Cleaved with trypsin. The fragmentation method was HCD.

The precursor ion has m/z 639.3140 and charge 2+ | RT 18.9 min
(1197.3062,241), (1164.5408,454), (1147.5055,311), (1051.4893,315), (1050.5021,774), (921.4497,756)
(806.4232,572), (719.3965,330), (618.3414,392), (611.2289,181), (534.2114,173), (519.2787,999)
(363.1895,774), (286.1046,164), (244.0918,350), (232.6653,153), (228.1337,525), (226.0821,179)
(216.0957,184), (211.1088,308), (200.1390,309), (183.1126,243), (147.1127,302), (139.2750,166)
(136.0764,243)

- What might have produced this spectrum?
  {"INEDSTVGVTDK": "near certain, 99%"}

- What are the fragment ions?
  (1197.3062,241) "unassigned", (1164.5408,454) "y11", (1147.5055,311) "y11-NH3", (1051.4893,315) "unassigned", (1050.5021,774) "y10", (921.4497,756) "y9"
(806.4232,572) "y8", (719.3965,330) "y7", (618.3414,392) "y6", (611.2289,181) "unassigned", (534.2114,173) "unassigned", (519.2787,999) "y5"
(363.1895,774) "y3", (286.1046,164) "unassigned", (244.0918,350) "int(NE)", (232.6653,153) "unassigned", (228.1337,525) "b2", (226.0821,179) "int(NE-H2O)"
(216.0957,184) "unassigned", (211.1088,308) "b2-NH3", (200.1390,309) "a2", (183.1126,243) "unassigned", (147.1127,302) "y1", (139.2750,166) "unassigned"
(136.0764,243) "unassigned"

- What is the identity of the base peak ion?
  The annotation at m/z 519.2787 is y5, which stands for the last 5 residues (GVTDK), charge 1+.

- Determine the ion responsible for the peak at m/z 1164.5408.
  m/z 1164.5408 = y11; the last 11 residues (NEDSTVGVTDK), charge 1+.

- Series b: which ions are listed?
  b2.

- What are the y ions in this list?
  y1, y3, y5, y6, y7, y8, y9, y10 and y11.